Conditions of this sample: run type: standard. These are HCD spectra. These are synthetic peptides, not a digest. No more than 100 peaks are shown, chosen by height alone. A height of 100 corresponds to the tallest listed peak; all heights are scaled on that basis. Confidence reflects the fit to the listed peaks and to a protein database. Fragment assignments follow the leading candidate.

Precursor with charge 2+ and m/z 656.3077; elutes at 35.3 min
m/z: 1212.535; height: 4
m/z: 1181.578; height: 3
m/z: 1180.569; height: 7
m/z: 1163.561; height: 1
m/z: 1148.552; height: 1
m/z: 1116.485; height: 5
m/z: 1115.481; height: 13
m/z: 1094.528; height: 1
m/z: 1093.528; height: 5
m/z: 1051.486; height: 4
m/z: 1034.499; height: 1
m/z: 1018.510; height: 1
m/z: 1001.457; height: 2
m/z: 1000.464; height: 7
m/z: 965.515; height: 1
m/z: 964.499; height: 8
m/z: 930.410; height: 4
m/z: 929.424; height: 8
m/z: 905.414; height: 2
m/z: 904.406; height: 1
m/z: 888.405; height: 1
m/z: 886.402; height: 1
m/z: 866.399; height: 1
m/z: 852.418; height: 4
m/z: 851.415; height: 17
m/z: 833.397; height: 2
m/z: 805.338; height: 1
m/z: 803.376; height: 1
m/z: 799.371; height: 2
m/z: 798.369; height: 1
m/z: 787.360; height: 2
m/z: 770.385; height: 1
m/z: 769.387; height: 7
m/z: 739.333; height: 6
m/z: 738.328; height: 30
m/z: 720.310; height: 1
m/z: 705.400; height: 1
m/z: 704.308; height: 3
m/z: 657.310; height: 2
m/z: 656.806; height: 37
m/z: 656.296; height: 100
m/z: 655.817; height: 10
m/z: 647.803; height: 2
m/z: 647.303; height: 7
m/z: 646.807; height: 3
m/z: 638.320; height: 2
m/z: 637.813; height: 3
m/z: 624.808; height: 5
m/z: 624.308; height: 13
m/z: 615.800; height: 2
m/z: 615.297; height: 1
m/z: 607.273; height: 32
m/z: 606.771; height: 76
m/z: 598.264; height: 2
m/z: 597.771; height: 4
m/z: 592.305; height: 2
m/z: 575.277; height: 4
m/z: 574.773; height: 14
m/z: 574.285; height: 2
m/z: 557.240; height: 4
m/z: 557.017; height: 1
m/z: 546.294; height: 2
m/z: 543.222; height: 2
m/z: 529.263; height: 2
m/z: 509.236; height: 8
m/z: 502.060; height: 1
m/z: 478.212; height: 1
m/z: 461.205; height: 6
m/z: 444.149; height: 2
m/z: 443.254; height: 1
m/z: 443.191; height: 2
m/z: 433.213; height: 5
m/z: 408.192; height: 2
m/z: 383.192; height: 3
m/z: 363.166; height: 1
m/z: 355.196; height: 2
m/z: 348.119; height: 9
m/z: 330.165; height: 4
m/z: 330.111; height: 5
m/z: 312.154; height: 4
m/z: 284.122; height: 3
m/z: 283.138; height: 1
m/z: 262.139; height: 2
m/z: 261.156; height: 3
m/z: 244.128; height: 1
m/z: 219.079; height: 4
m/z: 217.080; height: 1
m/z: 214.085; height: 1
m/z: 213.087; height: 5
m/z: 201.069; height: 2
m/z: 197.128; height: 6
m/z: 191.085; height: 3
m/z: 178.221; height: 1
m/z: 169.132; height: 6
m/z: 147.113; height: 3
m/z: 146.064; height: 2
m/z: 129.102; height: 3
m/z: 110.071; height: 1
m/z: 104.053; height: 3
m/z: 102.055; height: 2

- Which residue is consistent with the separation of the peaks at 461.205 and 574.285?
  The separation is 113.080, consistent with leucine or isoleucine (L/I) at residue mass 113.084.

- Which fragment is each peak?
  y1 +K 147.113; y2 +D 262.139; y4 +SE 478.212; y6 +PY 738.328; y7 +L 851.415; y8 +I 964.499; y9 +E 1093.528; y10 +S 1180.569; b2 +MS 219.079; b3 +E 348.119; b4 +I 461.205; b5 +L 574.285; y1-H2O 129.102; y2-H2O 244.128; y6-H2O 720.310; y7-H2O 833.397; b2-H2O 201.069; b3-H2O 330.111; b4-H2O 443.191; a2 191.085; a4 433.213; a5 546.294; precursor-H2O++ 647.303; internal SEI-H2O 312.154; internal SEI 330.165; Imm-E 102.055; Imm-M 104.053; precursor-H2O++ 13C 647.803; y6 13C 739.333; y7 13C 852.418; y9 13C 1094.528; y10 13C 1181.578

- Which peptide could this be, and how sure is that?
  MSEILPYSEDK - confident

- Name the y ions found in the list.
  y1, y2, y4, y6, y7, y8, y9 and y10.

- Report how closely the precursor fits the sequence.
  The theoretical m/z is 656.3105, which gives an error of -4.2 ppm.